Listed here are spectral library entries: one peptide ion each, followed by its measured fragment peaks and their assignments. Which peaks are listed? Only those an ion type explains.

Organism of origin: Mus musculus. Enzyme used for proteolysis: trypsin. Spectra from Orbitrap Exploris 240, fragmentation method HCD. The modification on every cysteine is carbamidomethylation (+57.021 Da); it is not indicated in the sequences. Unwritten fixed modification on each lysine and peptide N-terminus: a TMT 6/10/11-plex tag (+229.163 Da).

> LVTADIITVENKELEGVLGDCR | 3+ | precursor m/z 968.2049
```
(175.119,179) y1
(230.170,689) tag ion
(315.259,205) a1
(318.123,84) y2-NH3
(335.149,999) y2
(343.254,405) b1
(442.322,272) b2
(543.370,154) b3
(614.407,83) b4
(729.433,550) b5
(776.371,194) y7
(809.921,72) y12++
(842.517,253) b6
(905.415,82) y8
(955.602,113) b7
(1018.500,80) y9
(1087.590,74) y17++
(1088.088,131) y17++ isotope
(1284.731,84) b20++
(1285.228,184) b20++ isotope
```
Chance of being right: 99%

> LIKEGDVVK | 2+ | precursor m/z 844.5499
```
(230.170,999) tag ion
(315.259,112) a1
(343.254,284) b1
(376.275,601) y1
(456.338,159) b2
(475.344,156) y2
(557.847,185) b6++
(574.412,443) y3
(616.885,73) y7++
(673.426,166) y8++
(746.460,220) y5
(785.600,66) a3
(813.596,202) b3
(835.546,91) prec-H2O++
(875.504,175) y6
(914.645,63) a4
(942.640,199) b4
(1114.687,611) b6
(1213.756,187) b7
(1232.762,182) y7
(1312.825,198) b8
(1345.846,137) y8
```
Chance of being right: 99%